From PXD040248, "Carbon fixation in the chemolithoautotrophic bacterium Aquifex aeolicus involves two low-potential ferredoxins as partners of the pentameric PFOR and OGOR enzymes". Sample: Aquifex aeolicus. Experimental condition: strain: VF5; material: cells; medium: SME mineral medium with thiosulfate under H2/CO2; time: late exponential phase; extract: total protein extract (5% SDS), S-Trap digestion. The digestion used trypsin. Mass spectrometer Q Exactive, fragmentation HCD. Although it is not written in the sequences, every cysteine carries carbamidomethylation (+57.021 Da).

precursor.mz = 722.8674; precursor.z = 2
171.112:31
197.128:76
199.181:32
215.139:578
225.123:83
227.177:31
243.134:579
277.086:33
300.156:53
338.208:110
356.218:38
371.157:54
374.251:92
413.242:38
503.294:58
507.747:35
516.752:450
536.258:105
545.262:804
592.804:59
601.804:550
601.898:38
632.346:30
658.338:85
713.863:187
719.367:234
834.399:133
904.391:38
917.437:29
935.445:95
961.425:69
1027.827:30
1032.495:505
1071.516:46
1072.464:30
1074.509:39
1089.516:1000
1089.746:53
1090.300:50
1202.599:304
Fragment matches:
374.251: y3
503.294: y4
719.367: y6
834.399: y7
935.445: y8
1032.495: y9
516.752: y9^2
1089.516: y10
545.262: y10^2
1202.599: y11
601.804: y11^2
243.134: b2
356.218: b3
413.242: b4
917.437: y8-H2O
507.747: y9-H2O^2
1071.516: y10-H2O
536.258: y10-H2O^2
592.804: y11-H2O^2
225.123: b2-H2O
338.208: b3-H2O
215.139: a2
713.863: precursor-H2O^2
171.112: int(IG)
199.181: int(II-CO)
227.177: int(II)
371.157: int(GPTD)
Assignment: EIIGPTDSEEARK
Conf.: confident
Lower-ranked matches: n/a
Calculated monoisotopic mass: 1443.7205 Da
Error: -0.2 ppm
Matched intensity: 91%
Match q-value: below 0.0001
From protein: Nucleoside diphosphate kinase (ndk, O67528)